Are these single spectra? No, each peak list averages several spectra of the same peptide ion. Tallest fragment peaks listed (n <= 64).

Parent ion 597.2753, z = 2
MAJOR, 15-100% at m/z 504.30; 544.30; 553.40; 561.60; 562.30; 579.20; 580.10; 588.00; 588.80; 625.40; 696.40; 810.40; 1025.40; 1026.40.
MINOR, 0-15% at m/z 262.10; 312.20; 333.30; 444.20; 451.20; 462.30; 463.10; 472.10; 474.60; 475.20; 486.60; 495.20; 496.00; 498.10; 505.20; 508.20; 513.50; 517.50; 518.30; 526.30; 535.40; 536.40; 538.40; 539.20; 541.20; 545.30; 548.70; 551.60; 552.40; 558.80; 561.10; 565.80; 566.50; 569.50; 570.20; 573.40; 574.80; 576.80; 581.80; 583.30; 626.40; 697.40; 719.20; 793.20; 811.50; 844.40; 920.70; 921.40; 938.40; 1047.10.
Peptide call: APSQNAYEADK [firm]
Mods: none
Molecular formula: C50H76N14O20
Calculated mass: 1192.5360 Da
Cleavages seen: 9 of 10
Protein match: Peroxisomal membrane protein pex14 (pex14, O60065)
Protein positions: 100-110
Taxon: Schizosaccharomyces pombe
Fragment annotation:
ion	m/z
y2	262.10
y3	333.30
y4	462.30
y5	625.40
y6	696.40
y7	810.40
y8	938.40
y9	1025.40
y9++	513.50
y10++	561.60
b6	569.50
y4-H2O	444.20
y8-NH3	921.40
b8-NH3	844.40
precursor-H2O++	588.00
y5 13C	626.40
y6 13C	697.40
y7 13C	811.50
y9 13C	1026.40

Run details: The specimen is from Schizosaccharomyces pombe. Fragmentation used: CID. Low-resolution MS/MS; allow 0.5 m/z on fragment masses.